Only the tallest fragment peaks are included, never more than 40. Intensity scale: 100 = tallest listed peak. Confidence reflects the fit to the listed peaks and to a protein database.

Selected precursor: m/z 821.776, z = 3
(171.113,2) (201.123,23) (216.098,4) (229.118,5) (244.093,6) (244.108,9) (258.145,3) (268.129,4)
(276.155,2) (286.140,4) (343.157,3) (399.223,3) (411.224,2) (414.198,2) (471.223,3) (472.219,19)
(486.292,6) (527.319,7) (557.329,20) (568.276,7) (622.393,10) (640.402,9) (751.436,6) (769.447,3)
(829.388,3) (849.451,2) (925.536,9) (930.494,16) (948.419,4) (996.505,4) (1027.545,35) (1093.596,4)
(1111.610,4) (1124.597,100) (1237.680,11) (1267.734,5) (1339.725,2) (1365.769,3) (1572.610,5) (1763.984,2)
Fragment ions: a_2 = 201.123; b_2 = 229.118; WG internal = 244.108; y_2-H2O = 258.145; GVE-H2O internal = 268.129; y_2 = 276.155; GVE internal = 286.140; PSTI internal = 399.223; EPAI internal = 411.224; PPFE internal = 471.223; b_4 = 472.219; PSTIK internal = 527.319; y_5 = 557.329; PPPFE internal = 568.276; PSTIKL internal = 640.402; y_8 = 930.494; y_9 = 1027.545; y_10 = 1124.597; y_11 = 1237.680; b_12 = 1339.725; y_12 = 1365.769; y_16 = 1763.984
Matches:
- DIWGVEPSTIKLPPPFEPAIEK - 85%
- none of these - 15%
Molecular formula: C117H179N25O33
Theoretical neutral mass: 2462.3097 Da
Share of listed intensity explained: 78%
Bond coverage: 10 of 21
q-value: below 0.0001
Source protein: Alpha-1,4 glucan phosphorylase (A0A3Q0KNL7)
Protein positions: 819-840
Protein's organism: Schistosoma mansoni
Observed mass: 2462.306 Da
Residues whose order the peaks leave open: D1-I2, W3-G4, V5-E6, P7-I10, P15-E17, P18-I20, E21-K22

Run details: The sample comes from Schistosoma mansoni. Experimental condition: material: esophageal fragment; time: adult, 45 days after mouse infection. Protease for the digest: trypsin.